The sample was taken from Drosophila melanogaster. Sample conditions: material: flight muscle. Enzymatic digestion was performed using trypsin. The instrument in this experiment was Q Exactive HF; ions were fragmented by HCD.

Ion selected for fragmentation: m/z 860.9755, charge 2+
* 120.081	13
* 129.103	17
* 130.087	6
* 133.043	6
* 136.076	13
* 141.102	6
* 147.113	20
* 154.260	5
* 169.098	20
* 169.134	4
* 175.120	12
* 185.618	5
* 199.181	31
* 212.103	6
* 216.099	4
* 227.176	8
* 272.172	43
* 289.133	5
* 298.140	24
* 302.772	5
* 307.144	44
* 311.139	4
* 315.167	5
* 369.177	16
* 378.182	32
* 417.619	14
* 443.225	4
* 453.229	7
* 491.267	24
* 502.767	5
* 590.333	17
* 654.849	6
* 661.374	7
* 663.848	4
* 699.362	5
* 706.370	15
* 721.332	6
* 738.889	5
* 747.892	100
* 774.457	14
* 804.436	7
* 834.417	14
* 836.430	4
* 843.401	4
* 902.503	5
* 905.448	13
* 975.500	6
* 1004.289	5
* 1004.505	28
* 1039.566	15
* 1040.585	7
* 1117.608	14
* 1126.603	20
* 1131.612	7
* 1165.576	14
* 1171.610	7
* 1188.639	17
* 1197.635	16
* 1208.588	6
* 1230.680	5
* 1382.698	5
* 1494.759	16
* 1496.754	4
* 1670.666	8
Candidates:
1. LLPAEASHQLAVLAC[+57.0215]K (prob. 99%)
Mods: carbamidomethylation on C15 | Elemental formula: C76H129N21O22S | Precursor mass error: +1.3 ppm | Share of listed intensity explained: 61% | Bond coverage: 15 of 15 | Source protein: Dihydroorotate dehydrogenase (quinone), mitochondrial (Dhod, P32748) | Species: Drosophila melanogaster | Neutral mass: 1719.936 Da
Peak identities:
y1-H2O+	129.103
y1-NH3+	130.087
immonium C(cam)	133.043
internal-PA-CO	141.102
y1+	147.113
internal-PA	169.098
a2+	199.181
b2+	227.176
y2-H2O+	289.133
internal-PAE	298.140
y2+	307.144
internal-PAEA	369.177
y3+	378.182
y4+	491.267
y5+	590.333
y12-H2O++	654.849
y6+	661.374
y12++	663.848
y13++	699.362
y14-H2O++	738.889
y14++	747.892
y7+	774.457
y15++	804.436
y8+	902.503
y9+	1039.566
y10+	1126.603
b11+	1131.612
y11+	1197.635
b12+	1230.680
y14+	1494.759